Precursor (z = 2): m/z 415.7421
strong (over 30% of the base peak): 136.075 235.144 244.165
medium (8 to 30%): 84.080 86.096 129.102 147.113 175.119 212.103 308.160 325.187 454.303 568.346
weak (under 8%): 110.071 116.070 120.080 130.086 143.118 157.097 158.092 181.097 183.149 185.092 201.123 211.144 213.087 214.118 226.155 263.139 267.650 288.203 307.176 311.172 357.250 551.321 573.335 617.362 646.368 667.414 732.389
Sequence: YVNPLPK [99%]
Mods: none
Elemental formula: C40H63N9O10
Matched intensity: 79%
Backbone bonds with an ion: 6 of 6
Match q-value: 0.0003
Precursor neutral mass: 829.470 Da
Ions assigned: [(84.080, "K-NH3 immonium"), (86.096, "L/I immonium"), (129.102, "y1-H2O"), (130.086, "y1-NH3"), (136.075, "Y immonium"), (147.113, "y1"), (183.149, "int PL-CO"), (211.144, "int PL"), (212.103, "int NP"), (214.118, "int VN"), (226.155, "y2-H2O"), (235.144, "a2"), (244.165, "y2"), (263.139, "b2"), (311.172, "int VNP"), (325.187, "int NPL"), (357.250, "y3"), (454.303, "y4"), (551.321, "y5-NH3"), (568.346, "y5"), (667.414, "y6")]

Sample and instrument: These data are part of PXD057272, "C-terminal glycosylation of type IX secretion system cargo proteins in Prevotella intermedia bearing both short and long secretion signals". The sample analysed here came from Prevotella intermedia ATCC 25611 = DSM 20706. Digested with trypsin. Which instrument? Orbitrap Fusion Lumos.